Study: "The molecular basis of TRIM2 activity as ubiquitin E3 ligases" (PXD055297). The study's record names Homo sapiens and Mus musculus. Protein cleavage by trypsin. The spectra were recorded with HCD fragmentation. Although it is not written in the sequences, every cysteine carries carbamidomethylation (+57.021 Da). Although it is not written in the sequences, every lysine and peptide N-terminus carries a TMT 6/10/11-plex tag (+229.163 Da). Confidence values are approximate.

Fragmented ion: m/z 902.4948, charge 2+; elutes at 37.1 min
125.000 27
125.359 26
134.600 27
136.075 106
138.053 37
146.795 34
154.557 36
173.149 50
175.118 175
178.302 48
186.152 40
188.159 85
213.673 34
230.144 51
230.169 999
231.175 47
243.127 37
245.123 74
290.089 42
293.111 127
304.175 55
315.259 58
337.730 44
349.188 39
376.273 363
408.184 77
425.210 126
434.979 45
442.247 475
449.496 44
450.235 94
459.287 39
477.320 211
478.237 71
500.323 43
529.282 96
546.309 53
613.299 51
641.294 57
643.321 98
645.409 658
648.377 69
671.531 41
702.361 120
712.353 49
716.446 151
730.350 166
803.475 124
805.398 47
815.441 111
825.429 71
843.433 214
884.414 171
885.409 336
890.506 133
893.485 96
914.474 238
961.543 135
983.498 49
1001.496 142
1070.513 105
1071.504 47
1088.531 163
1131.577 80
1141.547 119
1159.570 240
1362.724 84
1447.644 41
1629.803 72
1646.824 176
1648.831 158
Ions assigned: cleaved tag = 230.169; y4 = 645.409; b2 = 442.247; y1 = 376.273; b10 = 1159.570; b7 = 914.474; b6 = 843.433; y2 = 477.320; b5 = 730.350; b9 = 1088.531; y5 = 716.446; b8 = 1001.496; y8 = 961.543; y7 = 890.506; y6 = 803.475; a5 = 702.361; a6 = 815.441; b9-18 = 1070.513; b4 = 643.321; b3 = 529.282; prec-18^2 = 893.485; y12 = 1362.724; a10 = 1131.577; b6-18 = 825.429; b8-18 = 983.498; b9-17 = 1071.504
Proposed sequence: PDSNSLASSAPATK
Confidence: high
Monoisotopic mass: 1802.9780 Da
Backbone bonds with an ion: 11 of 13
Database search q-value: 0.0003
From protein: Treacle protein (Tcof1, O08784)
Organism: Mus musculus
Precursor neutral mass: 1802.975 Da